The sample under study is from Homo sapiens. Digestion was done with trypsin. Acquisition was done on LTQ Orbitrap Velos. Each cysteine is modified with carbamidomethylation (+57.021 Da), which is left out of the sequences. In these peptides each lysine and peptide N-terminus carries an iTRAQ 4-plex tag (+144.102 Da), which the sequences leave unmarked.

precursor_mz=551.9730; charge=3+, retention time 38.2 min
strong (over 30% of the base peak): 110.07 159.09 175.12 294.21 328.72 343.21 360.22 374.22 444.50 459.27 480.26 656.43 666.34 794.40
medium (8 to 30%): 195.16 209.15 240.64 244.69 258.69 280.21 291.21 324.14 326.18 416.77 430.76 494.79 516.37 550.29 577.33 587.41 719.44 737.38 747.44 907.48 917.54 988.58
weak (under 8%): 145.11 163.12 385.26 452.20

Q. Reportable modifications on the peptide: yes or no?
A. No modification to report.

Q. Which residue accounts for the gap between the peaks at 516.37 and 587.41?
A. Between the peaks lies a gap of 71.04, matching alanine (A), for which the residue mass is 71.04.

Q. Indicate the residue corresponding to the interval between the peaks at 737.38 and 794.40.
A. The residue matching the gap of 57.02 is glycine (G), residue mass 57.02.

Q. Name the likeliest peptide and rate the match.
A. KVACIGAWHPAR
Match confidence: 99%

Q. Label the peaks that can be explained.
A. 343.21 y3; 374.22 b4(2+); 794.40 y7; 480.26 y4; 110.07 immonium H; 459.27 b6(2+); 175.12 y1; 159.09 immonium W; 666.34 y5; 294.21 b3(2+); 240.64 y4(2+); 737.38 y6; 494.79 b7(2+); 587.41 b3; 326.18 y3-NH3; 747.44 b4; 209.15 b1(2+); 324.14 int(WH); 988.58 b7; 430.76 b5(2+); 907.48 y8; 917.54 b6; 719.44 a4; 516.37 b2; 258.69 b2(2+); 145.11 intact tag; 452.20 int(GAWH)

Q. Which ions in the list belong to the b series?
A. b1, b2, b3, b4, b5, b6 and b7.

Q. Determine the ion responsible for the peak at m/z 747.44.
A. The peak at m/z 747.44 comes from b4, that is, the first 4 residues (KVAC), charge 1+.

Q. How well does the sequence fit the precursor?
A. The theoretical m/z is 551.9798, which gives an error of -12.4 ppm.

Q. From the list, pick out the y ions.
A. y1, y3, y4, y5, y6, y7 and y8.